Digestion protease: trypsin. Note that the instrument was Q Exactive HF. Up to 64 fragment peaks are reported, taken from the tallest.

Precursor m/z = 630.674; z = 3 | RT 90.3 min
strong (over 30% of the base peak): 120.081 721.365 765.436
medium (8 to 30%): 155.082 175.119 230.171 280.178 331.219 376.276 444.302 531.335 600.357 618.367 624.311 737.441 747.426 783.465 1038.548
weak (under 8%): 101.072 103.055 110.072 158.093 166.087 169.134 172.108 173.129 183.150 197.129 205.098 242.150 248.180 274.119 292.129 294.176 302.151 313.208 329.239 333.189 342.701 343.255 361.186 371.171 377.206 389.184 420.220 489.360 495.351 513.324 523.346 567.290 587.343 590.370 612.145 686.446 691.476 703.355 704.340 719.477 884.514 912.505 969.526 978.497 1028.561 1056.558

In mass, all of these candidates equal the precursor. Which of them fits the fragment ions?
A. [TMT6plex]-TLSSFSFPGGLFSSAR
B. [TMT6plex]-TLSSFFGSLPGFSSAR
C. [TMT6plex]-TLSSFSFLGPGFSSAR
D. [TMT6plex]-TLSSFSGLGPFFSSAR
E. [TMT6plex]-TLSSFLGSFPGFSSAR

B

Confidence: 0.99
Fragment annotation: 120.081 immonium F | 721.365 y7 | 765.436 b5 | 618.367 b4 | 230.171 tag ion | 624.311 y6 | 600.357 b4-H2O | 155.082 int PG | 737.441 a5 | 175.119 y1 | 531.335 b3 | 747.426 b5-H2O | 1038.548 b8-H2O | 331.219 b1 | 444.302 b2 | 969.526 b7 | 274.119 int FGS-H2O | 567.290 y5 | 912.505 b6 | 420.220 y4 | 158.093 y1-NH3 | 361.186 y7(2+) | 590.370 a4 | 704.340 y7-NH3 | 302.151 int PGF | 1028.561 a8 | 1056.558 b8 | 703.355 y7-H2O | 205.098 int FG | 978.497 y10 | 389.184 int PGFS | 513.324 b3-H2O | 884.514 a6 | 292.129 int FGS | 333.189 y3